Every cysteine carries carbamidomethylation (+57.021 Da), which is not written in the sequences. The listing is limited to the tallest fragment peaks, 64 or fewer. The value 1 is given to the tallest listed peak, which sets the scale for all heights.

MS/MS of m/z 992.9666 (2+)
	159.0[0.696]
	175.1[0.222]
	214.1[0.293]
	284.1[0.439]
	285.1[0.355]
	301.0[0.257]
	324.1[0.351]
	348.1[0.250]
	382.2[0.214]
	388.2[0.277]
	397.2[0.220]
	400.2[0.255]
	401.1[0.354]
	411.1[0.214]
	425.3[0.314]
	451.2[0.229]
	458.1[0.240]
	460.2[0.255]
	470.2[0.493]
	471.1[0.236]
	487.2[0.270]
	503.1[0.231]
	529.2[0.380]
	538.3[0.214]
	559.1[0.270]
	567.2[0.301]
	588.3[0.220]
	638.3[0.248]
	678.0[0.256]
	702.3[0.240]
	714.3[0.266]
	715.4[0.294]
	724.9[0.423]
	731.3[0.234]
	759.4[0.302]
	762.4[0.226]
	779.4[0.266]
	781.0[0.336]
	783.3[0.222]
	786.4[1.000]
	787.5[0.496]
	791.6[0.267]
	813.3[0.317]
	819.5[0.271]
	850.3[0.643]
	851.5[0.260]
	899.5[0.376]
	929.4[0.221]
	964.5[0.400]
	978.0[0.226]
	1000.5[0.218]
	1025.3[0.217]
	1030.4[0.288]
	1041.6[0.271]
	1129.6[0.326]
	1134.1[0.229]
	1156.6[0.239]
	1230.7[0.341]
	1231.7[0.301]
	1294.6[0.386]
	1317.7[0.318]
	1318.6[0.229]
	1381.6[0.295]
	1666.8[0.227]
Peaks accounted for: y1 = 175.1 | y7 = 779.4 | y8 = 850.3 | y12 = 1294.6 | y13 = 1381.6 | b2 = 301.0 | b3 = 388.2 | b4 = 503.1 | y7-NH3 = 762.4 | y11-H2O^2+ = 588.3 | y16-H2O = 1666.8 | b2-NH3 = 284.1 | y8 iso1 = 851.5
Ranking: {"WNSDTSTETIASVM(ox)SALR": 0.99}
Modified residues: oxidation on M14
Calculated monoisotopic mass: 1983.9208 Da
Error: -1.1 ppm
Share of listed intensity explained: 20%
Bond coverage: 8 of 17
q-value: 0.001
Species: Trichodesmium erythraeum
Neutral mass: 1983.919 Da

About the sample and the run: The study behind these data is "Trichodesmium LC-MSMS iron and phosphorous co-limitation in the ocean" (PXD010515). The specimen is from Trichodesmium erythraeum IMS101. Sample conditions: strain: IMS101. Enzyme: trypsin. Tandem mass spectra were obtained on Orbitrap Fusion. Fragment tolerance: 0.5 m/z.